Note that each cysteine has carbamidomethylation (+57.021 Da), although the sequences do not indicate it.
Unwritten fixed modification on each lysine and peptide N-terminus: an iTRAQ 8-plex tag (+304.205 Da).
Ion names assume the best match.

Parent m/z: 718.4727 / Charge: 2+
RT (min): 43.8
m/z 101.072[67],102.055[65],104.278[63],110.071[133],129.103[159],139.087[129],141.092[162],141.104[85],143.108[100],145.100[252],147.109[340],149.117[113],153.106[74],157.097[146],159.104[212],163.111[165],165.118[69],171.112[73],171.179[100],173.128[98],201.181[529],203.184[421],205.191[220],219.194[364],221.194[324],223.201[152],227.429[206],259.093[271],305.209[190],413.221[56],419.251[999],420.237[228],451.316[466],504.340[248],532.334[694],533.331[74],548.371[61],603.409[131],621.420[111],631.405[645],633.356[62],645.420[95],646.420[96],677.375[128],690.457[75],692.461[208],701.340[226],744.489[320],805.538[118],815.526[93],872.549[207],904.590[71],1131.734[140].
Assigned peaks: {"451.316": "y1 +K", "621.420": "y3 +GI", "692.461": "y4 +A", "805.538": "y5 +L", "419.251": "b1 +N", "532.334": "b2 +L", "631.405": "b3 +V", "744.489": "b4 +L", "815.526": "b5 +A", "872.549": "b6 +G", "504.340": "a2", "603.409": "a3", "305.209": "intact tag"}
Peptide matches:
1) NLVLAGIK: 99%
Molecular formula: C52[13C]14H118N16[15N]2O16 | Precursor mass error: -5.2 ppm | Share of listed intensity explained: 41% | Measured neutral mass: 1434.931 Da | Order taken from the database: none

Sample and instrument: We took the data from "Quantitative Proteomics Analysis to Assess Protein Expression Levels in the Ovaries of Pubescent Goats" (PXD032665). Derived from Capra hircus. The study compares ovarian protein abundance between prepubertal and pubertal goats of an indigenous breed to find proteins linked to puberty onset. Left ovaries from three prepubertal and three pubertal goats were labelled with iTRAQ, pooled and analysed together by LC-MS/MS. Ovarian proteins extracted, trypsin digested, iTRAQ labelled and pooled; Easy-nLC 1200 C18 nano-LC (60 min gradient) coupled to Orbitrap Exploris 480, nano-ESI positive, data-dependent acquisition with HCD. Sample conditions: strain: Anhui white goat; material: ovary; itraq mix: prepubertal and pubertal ovaries. Proteolysis: trypsin.